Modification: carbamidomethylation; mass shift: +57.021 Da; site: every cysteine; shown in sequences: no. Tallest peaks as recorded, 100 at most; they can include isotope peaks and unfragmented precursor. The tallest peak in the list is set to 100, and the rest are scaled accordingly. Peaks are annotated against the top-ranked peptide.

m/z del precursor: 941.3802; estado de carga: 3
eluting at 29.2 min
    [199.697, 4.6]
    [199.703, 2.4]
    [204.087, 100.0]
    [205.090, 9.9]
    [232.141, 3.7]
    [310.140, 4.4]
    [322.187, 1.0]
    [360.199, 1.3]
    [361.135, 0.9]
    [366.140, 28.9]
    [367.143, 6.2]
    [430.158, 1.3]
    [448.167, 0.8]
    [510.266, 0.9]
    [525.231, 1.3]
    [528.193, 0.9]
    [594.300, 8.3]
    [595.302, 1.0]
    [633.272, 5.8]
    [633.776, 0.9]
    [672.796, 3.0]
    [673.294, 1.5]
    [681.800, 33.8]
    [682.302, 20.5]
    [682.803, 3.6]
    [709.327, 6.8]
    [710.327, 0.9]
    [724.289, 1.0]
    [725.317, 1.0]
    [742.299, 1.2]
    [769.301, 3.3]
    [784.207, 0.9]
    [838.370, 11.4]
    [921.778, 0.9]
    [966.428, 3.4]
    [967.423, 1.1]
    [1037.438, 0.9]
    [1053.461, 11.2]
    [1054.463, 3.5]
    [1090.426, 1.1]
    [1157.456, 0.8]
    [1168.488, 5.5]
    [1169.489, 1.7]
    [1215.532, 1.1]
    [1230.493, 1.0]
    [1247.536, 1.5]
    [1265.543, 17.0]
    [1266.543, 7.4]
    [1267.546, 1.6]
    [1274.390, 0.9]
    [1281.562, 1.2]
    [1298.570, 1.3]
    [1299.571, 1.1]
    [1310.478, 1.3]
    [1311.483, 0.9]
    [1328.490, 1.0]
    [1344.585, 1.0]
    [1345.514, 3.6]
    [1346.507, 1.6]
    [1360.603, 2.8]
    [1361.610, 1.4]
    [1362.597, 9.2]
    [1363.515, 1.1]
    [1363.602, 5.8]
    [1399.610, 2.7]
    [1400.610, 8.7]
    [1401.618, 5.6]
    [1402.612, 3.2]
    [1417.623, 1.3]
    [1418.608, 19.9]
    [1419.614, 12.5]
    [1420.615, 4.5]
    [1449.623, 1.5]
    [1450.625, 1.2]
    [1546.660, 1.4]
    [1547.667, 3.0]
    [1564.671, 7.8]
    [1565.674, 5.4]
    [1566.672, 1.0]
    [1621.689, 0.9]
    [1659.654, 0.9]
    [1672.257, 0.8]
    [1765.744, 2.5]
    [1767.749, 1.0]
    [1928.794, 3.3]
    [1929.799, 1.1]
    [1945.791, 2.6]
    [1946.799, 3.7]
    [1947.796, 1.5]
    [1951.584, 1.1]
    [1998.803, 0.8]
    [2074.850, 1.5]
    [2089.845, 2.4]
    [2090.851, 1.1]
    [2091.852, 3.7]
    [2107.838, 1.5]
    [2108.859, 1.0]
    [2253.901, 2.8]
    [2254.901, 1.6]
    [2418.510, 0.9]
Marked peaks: nothing assigned
Best candidate: unknown
Measured neutral mass: 2821.119 Da

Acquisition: The analysed material came from Homo sapiens. The sample: strain: U2OS expressing HA-RelA; material: HA-RelA immunoprecipitate from cell lysate; genotype: stable HA-RelA expression; extract: TiO2 phosphopeptide enrichment; medium: DMEM with 10% fetal bovine serum. The protease used was trypsin. Instrument and fragmentation method: Q Exactive HF, CID.